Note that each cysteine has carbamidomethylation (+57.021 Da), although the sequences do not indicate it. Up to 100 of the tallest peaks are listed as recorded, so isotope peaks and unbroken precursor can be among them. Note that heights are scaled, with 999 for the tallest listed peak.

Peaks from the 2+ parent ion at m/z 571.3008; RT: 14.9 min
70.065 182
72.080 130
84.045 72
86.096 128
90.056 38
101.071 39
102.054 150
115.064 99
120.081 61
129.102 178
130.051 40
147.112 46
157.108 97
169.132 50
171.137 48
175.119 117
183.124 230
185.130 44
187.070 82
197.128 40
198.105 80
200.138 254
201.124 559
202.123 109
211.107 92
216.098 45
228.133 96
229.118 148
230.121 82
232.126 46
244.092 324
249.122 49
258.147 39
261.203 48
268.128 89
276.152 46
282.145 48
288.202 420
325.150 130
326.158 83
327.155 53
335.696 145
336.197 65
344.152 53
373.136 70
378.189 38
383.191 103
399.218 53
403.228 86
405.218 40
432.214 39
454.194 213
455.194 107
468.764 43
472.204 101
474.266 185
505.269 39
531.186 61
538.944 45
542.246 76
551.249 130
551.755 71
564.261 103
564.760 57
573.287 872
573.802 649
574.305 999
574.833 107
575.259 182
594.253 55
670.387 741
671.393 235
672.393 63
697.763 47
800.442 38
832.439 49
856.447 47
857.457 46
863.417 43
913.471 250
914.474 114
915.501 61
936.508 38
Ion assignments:
y1+ 175.119
y2+ 288.202
y3+ 403.228
y4+ 474.266
y6+ 670.387
y6++ 335.696
y8+ 856.447
y9+ 913.471
b2+ 229.118
b5+ 472.204
y1-H2O+ 157.108
b2-H2O+ 211.107
b3-H2O+ 268.128
b4-H2O+ 325.150
b5-H2O+ 454.194
b6-H2O+ 551.249
a1+ 102.054
a2+ 201.124
a3+ 258.147
int(GGE) 244.092
int(GEPV) 383.191
imm(P) 70.065
imm(V) 72.080
imm(E-H2O) 84.045
imm(L/I) 86.096
y6++ 13C 336.197
b5-H2O+ 13C 455.194
y6+ 13C 671.393
y6+ 13C2 672.393
y8+ 13C 857.457
y9+ 13C 914.474
What it could be:
1) EVGGEPVADLR (probable)
Chemical formula: C48H80N14O18; Precursor mass error: +8.4 ppm; Explained intensity: 47%; Bonds covered: 7 of 10; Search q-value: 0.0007; Protein match: 3-phosphoshikimate 1-carboxyvinyltransferase (aroA, A0A7L9GPT7); Protein positions: 595-605; Taxon: Pseudomonas taiwanensis; Observed mass: 1140.587 Da

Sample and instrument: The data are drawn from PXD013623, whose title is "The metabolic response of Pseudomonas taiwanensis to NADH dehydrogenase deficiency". The sample material stems from Pseudomonas taiwanensis. Cells sampled at OD600 0.5, 2.5 and after glucose depletion; proteins extracted from biomass and prepared for shotgun proteomics by a published protocol; LC-MS on an Agilent 6550 iFunnel Q-TOF. Sample details: strain: VLB120; material: cells. Proteins were proteolysed with trypsin. For these measurements the instrument was 6550 iFunnel Q-TOF LC/MS.